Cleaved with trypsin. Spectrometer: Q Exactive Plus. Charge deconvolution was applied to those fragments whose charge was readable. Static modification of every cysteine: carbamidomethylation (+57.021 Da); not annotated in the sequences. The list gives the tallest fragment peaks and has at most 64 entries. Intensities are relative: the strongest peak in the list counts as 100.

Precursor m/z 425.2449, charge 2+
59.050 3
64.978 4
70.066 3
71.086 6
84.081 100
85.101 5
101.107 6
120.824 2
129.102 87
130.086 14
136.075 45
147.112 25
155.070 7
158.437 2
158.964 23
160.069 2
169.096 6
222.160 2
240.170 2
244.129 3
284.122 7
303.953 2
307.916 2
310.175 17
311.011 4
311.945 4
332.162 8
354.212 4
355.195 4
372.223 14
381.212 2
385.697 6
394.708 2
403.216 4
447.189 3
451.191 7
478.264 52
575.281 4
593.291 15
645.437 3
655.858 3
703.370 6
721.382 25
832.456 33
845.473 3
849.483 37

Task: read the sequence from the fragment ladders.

Precursor neutral mass is 848.475 Da (m/z 425.2449, charge state 2+).

y-ion ladder, read starting at the C-terminus, from H2O plus a proton (19.018):
y1 147.112: +128.094 = K
y2 310.175: +163.063 = Y
y3 381.212: +71.037 = A
y4 478.264: +97.052 = P
y5 593.291: +115.027 = D
y6 721.382: +128.091 = K
What is left from the last y ion to MH+: 128.10 = K

We read the b series from the N-terminus, starting from a proton (1.007):
b? 372.223: +371.216 = a stretch that the mass alone does not identify
b? 703.370: +331.147 = a stretch that the mass alone does not identify
End of the b ladder to MH+ - H2O: 128.10 = K

The matching peptide is KKDPAYK; 848.476 Da is its calculated mass.

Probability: 0.99
Peaks accounted for:
* 70.066 = immonium P
* 84.081 = immonium K-17
* 101.107 = a1
* 129.102 = y1-18
* 130.086 = y1-17
* 136.075 = immonium Y
* 147.112 = y1
* 240.170 = b2-17
* 284.122 = internal-DPA
* 310.175 = y2
* 332.162 = internal-PAY
* 354.212 = b3-18
* 355.195 = b3-17
* 372.223 = b3
* 381.212 = y3
* 447.189 = internal-DPAY
* 478.264 = y4
* 575.281 = y5-18
* 593.291 = y5
* 703.370 = b6
* 721.382 = y6
* 849.483 = parent